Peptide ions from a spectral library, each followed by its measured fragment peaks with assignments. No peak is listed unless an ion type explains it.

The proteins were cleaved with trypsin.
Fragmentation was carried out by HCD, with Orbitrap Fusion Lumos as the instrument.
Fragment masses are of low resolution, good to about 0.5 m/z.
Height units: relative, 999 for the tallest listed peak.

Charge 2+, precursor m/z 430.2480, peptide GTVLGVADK
158.98 145 b2
240.11 391 b3-H2O
244.11 40 y2-H2O
258.12 73 b3
262.12 185 y2
315.12 25 y3-H2O
333.16 261 y3
432.35 93 y4
489.32 999 y5
490.29 195 y5 iso1
584.44 38 y6-H2O
602.40 715 y6
603.32 282 y6 iso1
701.48 322 y7
702.40 119 y7 iso1
Estimated probability: 99%

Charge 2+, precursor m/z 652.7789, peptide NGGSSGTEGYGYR
172.02 343 b2
229.07 269 b3
299.19 167 b4-NH3
395.27 227 y3
558.48 206 y4 or y11-H2O²⁺
615.37 564 y5
616.33 268 y5 iso1
644.01 293 prec-H2O²⁺
744.37 528 y6
745.39 147 y6 iso1
845.41 401 y7
884.43 144 y8-H2O
902.47 851 y8
903.44 420 y8 iso1
989.47 919 y9
990.47 423 y9 iso1
1058.51 158 y10-H2O
1076.56 999 y10
1077.57 491 y10 iso1
1133.59 359 y11
1134.50 178 y11 iso1
Estimated probability: 99%